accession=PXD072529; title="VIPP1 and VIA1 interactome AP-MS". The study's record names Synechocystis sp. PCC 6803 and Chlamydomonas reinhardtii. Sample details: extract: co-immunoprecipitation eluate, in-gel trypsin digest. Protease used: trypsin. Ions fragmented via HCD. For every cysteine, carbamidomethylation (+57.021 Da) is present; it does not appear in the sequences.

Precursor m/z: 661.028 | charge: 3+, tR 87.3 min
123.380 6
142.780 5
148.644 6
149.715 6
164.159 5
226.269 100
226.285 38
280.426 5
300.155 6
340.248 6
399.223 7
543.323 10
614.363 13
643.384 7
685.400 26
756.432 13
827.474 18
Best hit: LADVLAAADSGAVAAAATPAVR (90%)
Mods: none; Elemental formula: C85H145N25O29; Protein: Uncharacterized protein (CHLRE_14g615450v5, A0A2K3CXJ4); Position in protein: 777-798; Taxon: Chlamydomonas reinhardtii; Observed mass: 1980.062 Da; Residues the ladder does not order: L1-D3, L5-V13, T18-R22
Fragment assignments: 300.155 b3, 399.223 b4, 543.323 y5, 614.363 y6, 685.400 y7, 756.432 y8, 827.474 y9